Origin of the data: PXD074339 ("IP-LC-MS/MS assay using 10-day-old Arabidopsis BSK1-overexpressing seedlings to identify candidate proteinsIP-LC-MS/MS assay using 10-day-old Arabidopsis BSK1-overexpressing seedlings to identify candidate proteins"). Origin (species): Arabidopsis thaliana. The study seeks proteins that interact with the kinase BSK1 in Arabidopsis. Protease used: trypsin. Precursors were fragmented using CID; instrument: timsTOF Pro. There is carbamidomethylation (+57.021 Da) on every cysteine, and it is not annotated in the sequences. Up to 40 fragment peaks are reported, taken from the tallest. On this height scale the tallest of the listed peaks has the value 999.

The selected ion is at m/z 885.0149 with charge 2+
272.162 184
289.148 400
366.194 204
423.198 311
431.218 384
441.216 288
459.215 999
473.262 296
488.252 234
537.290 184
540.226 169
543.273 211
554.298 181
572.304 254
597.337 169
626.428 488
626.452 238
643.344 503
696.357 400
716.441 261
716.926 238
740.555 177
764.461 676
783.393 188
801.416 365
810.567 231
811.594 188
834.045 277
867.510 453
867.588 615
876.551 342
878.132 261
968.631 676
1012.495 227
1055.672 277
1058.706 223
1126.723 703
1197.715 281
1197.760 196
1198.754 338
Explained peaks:
272.162 internal SLA
431.218 a4
459.215 b4
554.298 b5-H2O
572.304 b5
626.428 y5
643.344 b6
696.357 b7-H2O
783.393 b8-H2O
801.416 b8
810.567 y7
867.588 y8
968.631 y9
1012.495 b11-H2O
1055.672 y10
1126.723 y11
1197.715 y12
What it could be:
* EIESLAASTGALPLLKR - strong
Modifications: none; Calculated mass: 1768.0094 Da; Intensity explained: 52%; Bonds covered: 8 of 16; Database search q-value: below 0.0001